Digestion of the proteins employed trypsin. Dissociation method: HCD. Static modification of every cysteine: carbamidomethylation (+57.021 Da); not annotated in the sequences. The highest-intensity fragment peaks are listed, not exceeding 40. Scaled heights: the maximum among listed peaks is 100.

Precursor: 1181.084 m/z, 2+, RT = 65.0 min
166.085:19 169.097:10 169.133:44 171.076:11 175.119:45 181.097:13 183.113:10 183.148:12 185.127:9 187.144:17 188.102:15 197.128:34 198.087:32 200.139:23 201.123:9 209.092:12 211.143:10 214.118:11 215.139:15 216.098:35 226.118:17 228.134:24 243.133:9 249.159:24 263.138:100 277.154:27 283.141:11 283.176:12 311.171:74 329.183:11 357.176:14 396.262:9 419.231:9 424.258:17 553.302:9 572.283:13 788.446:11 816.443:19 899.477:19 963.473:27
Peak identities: [(166.085, "y1"), (263.138, "y2"), (277.154, "b2"), (816.443, "b7"), (963.473, "b8"), (899.477, "b8-CH4SO"), (249.159, "a2"), (788.446, "a7"), (198.087, "internal-GSA-H2O"), (216.098, "internal-GSA"), (311.171, "internal-PVN"), (357.176, "internal-NLE"), (419.231, "internal-YIAA"), (424.258, "internal-PVNL")]
Hits:
1. LYIAAFHM[+15.9949]PPSSGSAPVNLEPF - 0.60
Observed mass: 2360.153 Da